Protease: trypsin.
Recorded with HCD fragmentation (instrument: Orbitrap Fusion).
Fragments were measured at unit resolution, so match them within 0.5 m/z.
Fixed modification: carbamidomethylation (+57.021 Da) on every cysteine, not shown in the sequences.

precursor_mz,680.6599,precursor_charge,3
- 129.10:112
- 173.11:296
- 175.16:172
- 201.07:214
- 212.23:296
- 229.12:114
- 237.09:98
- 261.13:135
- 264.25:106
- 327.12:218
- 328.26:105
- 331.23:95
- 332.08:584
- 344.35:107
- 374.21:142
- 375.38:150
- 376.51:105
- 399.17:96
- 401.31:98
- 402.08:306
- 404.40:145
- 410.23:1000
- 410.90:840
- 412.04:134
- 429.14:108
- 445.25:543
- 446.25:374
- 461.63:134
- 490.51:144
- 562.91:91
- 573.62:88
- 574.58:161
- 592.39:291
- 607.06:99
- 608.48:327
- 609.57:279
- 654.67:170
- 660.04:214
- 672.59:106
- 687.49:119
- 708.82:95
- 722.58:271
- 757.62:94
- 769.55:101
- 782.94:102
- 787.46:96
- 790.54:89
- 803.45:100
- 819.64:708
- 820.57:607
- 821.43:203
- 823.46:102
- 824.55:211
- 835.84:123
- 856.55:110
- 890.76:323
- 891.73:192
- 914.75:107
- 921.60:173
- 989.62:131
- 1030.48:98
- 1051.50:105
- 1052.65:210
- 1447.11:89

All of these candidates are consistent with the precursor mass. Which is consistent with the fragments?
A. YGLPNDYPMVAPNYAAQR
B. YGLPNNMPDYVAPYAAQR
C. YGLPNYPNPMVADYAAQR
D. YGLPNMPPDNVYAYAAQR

A, i.e. YGLPNDYPMVAPNYAAQR.

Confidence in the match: 99%
Peak annotations: 175.16 -> y(1) | 374.21 -> y(3) | 410.23 -> y(7)++ | 445.25 -> y(4) | 608.48 -> y(5) | 660.04 -> b(12)++ | 722.58 -> y(6) | 819.64 -> y(7) | 823.46 -> b(7) | 890.76 -> y(8) | 891.73 -> y(8) iso1 | 989.62 -> y(9) | 1051.50 -> b(9)